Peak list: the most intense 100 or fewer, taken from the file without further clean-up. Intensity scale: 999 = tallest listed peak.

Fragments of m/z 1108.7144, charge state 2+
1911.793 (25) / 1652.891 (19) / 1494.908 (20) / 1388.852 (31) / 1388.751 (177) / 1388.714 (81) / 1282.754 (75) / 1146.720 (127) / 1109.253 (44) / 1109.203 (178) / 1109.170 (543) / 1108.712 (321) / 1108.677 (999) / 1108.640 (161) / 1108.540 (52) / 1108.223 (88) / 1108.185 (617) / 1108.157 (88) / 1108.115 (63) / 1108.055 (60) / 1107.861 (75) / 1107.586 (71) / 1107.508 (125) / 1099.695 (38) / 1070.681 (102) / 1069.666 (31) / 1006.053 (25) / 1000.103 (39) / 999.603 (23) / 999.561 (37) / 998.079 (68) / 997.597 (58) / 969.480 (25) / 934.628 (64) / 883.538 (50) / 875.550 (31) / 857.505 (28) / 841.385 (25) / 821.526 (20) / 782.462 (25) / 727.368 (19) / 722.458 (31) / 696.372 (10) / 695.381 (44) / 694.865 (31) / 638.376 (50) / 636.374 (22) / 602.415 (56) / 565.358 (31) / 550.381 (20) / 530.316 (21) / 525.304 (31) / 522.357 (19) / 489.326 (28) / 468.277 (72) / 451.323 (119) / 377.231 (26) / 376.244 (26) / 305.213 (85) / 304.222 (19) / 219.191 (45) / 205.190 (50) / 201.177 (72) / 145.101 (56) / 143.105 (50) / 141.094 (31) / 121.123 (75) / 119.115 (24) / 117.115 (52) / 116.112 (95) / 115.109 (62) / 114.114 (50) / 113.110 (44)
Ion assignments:
y1 +K(itraq8) 451.323
y2 +A 522.357
y4 +SL 722.458
y5 +V 821.526
y6 +L 934.628
y8 +PD 1146.720
b1 +(itraq8)-Y 468.277
b2 +G 525.304
b3 +I 638.376
b4 +K(itraq8) 1070.681
b6 +PD 1282.754
b8 +LV 1494.908
b11++ +SLA 883.538
b9-H2O++ 782.462
p-H2O++ 1099.695
tag ion 305.213
reporter 113.110
reporter 114.114
reporter 115.109
reporter 116.112
reporter 117.115
reporter 119.115
Peptide: (itraq8)-YGIK(itraq8)PDLVSLAK(itraq8)
Est. probability: 0.99
Could also be: none in contention
Modified residues: an iTRAQ 8-plex tag on the N-terminus, an iTRAQ 8-plex tag on K4 and an iTRAQ 8-plex tag on K12
Molecular formula: C82[13C]21H174N23[15N]3O26
Calculated mass: 2215.3708 Da
Precursor mass error: +19.6 ppm
Matched intensity: 20%
Backbone bonds with an ion: 9 of 11
Neutral mass: 2215.414 Da

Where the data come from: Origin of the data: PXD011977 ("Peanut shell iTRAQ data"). Source organism: Arachis hypogaea. The sample: run type: fraction series; material: shell; extract: high-pH reversed-phase peptide fraction; itraq channels: mixed treatment conditions. Proteins were digested with trypsin. Acquired on TripleTOF 5600.